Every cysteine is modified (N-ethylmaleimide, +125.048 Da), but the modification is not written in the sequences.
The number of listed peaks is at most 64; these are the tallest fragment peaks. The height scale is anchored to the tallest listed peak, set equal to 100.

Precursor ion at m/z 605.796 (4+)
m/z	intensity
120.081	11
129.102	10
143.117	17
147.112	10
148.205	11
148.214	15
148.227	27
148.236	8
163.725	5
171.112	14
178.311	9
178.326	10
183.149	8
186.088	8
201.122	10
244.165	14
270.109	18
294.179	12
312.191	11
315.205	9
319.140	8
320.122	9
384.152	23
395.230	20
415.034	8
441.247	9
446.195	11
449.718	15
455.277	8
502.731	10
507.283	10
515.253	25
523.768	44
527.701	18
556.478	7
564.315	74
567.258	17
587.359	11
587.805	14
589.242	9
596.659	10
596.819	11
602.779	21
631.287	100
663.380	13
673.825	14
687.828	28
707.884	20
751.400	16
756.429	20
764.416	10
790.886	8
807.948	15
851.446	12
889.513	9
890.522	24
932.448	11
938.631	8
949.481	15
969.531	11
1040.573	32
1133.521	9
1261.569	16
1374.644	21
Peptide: VEMHHEQLEAGLPGDNVGFNVK (confidence 99%)
PTMs: none; Calculated mass: 2419.1590 Da; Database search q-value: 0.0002; Order not shown by the fragments: V1-Q7, G14-N16, F19-V21
Fragment matches:
120.08	F immonium
129.10	y1-H2O
143.12	GL-CO internal
147.11	y1
171.11	GL internal
201.12	a2
270.11	PGD internal
319.14	GFN internal
384.15	PGDN internal
446.20	b7++
502.73	b8++
507.28	y4
515.25	y10-NH3++
523.77	y10++
564.32	y5
567.26	b9++
602.78	b10++
631.29	b11++
663.38	y6
687.83	b12++
932.45	y9-NH3
949.48	y9
1133.52	b9
1261.57	b11
1374.64	b12

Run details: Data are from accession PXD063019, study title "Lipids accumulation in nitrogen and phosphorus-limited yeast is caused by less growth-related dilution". The study's record names Yarrowia lipolytica and Rhodotorula toruloides. Sample details: strain: IFO0880; material: cells; method: label-free data-dependent acquisition, Orbitrap Fusion Lumos. Digest: trypsin. Fragmented by HCD.